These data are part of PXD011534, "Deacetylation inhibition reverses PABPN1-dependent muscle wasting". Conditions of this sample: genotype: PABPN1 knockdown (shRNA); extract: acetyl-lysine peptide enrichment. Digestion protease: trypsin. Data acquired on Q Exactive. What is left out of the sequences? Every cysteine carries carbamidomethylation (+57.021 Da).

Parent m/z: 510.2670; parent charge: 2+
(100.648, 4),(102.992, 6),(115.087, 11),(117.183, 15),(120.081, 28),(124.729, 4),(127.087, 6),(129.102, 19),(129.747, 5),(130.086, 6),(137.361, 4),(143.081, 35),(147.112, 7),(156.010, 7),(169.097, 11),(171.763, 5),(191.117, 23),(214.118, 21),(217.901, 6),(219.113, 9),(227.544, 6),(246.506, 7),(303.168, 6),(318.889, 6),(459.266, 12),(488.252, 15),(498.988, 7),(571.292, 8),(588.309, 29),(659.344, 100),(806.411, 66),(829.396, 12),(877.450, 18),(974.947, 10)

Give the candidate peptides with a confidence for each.
1. AAAFAEK[Acetyl]NR [0.99]

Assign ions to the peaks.
115.087 [a2+], 120.081 [F immonium], 143.081 [b2+], 191.117 [AF-CO internal], 214.118 [b3+], 219.113 [AF internal], 459.266 [y3+], 588.309 [y4+], 659.344 [y5+], 806.411 [y6+], 877.450 [y7+]

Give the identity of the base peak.
The peak at m/z 659.344 comes from y5+, that is, the last 5 residues (AEKNR), charge 1+.

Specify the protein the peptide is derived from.
Myomesin 2 (Myom2, Q14BI5), residues 1335 to 1343.